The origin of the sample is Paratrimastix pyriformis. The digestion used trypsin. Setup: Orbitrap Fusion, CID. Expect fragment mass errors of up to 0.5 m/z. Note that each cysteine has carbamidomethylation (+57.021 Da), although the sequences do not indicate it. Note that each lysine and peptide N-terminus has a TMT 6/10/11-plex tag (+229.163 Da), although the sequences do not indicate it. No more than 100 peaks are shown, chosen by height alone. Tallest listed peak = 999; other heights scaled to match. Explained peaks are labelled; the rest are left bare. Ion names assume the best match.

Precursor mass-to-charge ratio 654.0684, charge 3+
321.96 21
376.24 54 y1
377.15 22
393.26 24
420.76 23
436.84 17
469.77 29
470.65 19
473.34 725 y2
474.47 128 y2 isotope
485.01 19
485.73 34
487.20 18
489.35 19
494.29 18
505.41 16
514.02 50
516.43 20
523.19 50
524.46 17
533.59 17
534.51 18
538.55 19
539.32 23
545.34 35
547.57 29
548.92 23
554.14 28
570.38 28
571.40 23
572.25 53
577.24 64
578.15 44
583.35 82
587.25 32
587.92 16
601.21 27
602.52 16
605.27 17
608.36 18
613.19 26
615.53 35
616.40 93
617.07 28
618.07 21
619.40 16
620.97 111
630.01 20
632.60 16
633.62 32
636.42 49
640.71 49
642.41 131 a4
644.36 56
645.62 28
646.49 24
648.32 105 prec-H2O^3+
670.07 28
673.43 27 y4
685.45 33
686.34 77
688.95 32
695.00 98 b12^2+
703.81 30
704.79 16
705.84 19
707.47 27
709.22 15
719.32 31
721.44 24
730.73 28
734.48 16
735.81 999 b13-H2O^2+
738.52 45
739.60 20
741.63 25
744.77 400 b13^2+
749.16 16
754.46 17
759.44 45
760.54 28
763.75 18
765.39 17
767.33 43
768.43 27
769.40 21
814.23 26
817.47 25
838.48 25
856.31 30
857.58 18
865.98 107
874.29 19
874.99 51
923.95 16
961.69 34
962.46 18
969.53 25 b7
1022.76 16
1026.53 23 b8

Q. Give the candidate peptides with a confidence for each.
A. LVLDSVIGFGGTVPK [firm, 99%]